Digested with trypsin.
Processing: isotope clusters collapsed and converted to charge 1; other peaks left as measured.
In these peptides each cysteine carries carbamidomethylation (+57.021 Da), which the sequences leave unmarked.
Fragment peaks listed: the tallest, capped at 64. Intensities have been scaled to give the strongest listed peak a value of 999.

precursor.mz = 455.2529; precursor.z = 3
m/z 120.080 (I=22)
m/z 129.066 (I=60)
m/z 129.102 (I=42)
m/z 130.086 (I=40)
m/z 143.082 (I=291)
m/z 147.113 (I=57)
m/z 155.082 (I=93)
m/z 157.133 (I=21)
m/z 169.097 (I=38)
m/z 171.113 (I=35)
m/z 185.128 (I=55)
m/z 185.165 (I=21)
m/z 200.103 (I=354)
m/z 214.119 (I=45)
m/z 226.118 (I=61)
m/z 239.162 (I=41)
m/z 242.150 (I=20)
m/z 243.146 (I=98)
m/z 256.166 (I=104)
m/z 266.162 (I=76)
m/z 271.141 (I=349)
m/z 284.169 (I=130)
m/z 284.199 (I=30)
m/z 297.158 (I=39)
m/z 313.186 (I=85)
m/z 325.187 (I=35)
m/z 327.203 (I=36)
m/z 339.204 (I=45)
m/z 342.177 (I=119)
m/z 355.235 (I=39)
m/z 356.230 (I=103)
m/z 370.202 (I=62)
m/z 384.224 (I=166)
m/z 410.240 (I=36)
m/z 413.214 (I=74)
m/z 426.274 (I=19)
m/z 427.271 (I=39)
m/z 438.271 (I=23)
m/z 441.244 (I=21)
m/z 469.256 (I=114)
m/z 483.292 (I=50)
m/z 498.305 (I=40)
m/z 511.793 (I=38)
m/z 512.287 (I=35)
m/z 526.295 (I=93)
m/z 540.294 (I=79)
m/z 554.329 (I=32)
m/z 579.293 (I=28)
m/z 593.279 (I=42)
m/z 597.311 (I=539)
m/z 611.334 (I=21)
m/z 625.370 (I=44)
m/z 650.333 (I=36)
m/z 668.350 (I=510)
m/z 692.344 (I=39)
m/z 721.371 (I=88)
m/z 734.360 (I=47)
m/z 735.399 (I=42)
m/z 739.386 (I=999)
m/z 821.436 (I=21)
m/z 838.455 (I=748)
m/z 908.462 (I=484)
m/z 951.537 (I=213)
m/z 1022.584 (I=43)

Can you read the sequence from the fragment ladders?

Precursor m/z 455.2529, charge 3+, neutral mass 1362.737 Da.

Reading the y ions from the C-terminus, with water plus a proton (19.018) as the start:
y1 147.113: +128.095 = K
y2 284.169: +137.056 = H
y4 469.256: +185.087 = maybe A + N, or G + Q; order not shown
y5 540.294: +71.038 = A
y6 597.311: +57.017 = G
y7 668.350: +71.039 = A
y8 739.386: +71.036 = A
y9 838.455: +99.069 = V
y10 951.537: +113.082 = L/I
y11 1022.584: +71.047 = A
Subtract the last y ion from the whole peptide (MH+): 341.16 = an unassigned stretch

From the N-terminus, the b series, with one proton (1.007) as its origin:
b2 143.082: +142.075 = tentatively A + A
b3 200.103: +57.021 = G
b4 271.141: +71.038 = A
b5 342.177: +71.036 = A
b6 413.214: +71.037 = A
b7 526.295: +113.081 = L/I
b8 625.370: +99.075 = V

Combined: (142.075 Da)GAAALVAAGA(185.087 Da)HK. These steps give only the mass of each gap. Leu and Ile weigh the same, so both are written L.

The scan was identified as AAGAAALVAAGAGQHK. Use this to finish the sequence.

142.075 Da is AA, whose residues add up to 142.074.
185.087 Da is GQ, whose residues add up to 185.080.
Its calculated mass is 1362.737 Da, and the precursor gives 1362.737.

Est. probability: 0.99
Matched peaks:
| m/z | ion |
|---|---|
| 129.066 | int AG |
| 129.102 | y1-H2O |
| 130.086 | y1-NH3 |
| 143.082 | b2 |
| 147.113 | y1 |
| 157.133 | int AL-CO |
| 171.113 | int VA |
| 185.128 | int AL |
| 200.103 | b3 |
| 214.119 | int AAA |
| 242.150 | int VAA |
| 243.146 | a4 |
| 256.166 | int AAL |
| 266.162 | y2-H2O |
| 271.141 | b4 |
| 284.169 | y2 |
| 284.199 | int ALV |
| 327.203 | int AAAL |
| 342.177 | b5 |
| 355.235 | int AALV |
| 370.202 | y8^2 |
| 413.214 | b6 |
| 469.256 | y4 |
| 498.305 | a7 |
| 511.793 | y11^2 |
| 526.295 | b7 |
| 540.294 | y5 |
| 597.311 | y6 |
| 611.334 | y14^2 |
| 625.370 | b8 |
| 668.350 | y7 |
| 739.386 | y8 |
| 821.436 | y9-NH3 |
| 838.455 | y9 |
| 951.537 | y10 |
| 1022.584 | y11 |